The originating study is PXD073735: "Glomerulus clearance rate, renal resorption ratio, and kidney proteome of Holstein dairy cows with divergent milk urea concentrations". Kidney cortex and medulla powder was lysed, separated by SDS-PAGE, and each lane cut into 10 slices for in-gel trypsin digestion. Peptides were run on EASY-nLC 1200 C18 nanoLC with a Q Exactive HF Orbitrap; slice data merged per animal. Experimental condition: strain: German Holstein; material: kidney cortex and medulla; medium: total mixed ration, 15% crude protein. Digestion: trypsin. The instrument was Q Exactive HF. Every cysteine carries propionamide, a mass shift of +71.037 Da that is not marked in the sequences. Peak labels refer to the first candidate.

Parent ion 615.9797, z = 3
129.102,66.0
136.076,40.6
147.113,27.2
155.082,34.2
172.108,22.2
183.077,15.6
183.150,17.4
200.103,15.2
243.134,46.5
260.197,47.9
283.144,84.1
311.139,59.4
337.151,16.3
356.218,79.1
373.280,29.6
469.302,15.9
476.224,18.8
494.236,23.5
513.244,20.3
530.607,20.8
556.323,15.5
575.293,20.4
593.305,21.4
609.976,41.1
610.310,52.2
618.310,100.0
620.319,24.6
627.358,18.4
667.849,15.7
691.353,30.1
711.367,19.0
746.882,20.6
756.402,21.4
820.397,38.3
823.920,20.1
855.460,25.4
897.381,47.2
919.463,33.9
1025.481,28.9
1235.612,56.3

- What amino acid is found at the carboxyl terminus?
  K, lysine.

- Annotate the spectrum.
  y(1) (147.113) | y(7) (897.381) | y(8) (1025.481) | y(8)(2+) (513.244) | y(10) (1235.612) | y(10)(2+) (618.310) | y(11)(2+) (667.849) | y(12)(2+) (711.367) | y(13)(2+) (746.882) | y(14)(3+) (530.607) | y(15)(2+) (823.920) | b(2) (200.103) | y(1)-H2O (129.102) | b(2)-NH3 (183.077) | b(4)-NH3 (337.151) | b(6)-H2O (494.236) | b(7)-H2O (593.305) | b(8)-NH3 (691.353) | a(2) (172.108) | precursor-H2O(3+) (609.976) | precursor-NH3(3+) (610.310) | internal-GP (155.082)

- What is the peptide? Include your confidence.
  QAGPASVPLKSEEEFEK
Est. probability: 99%
Other candidates: none in contention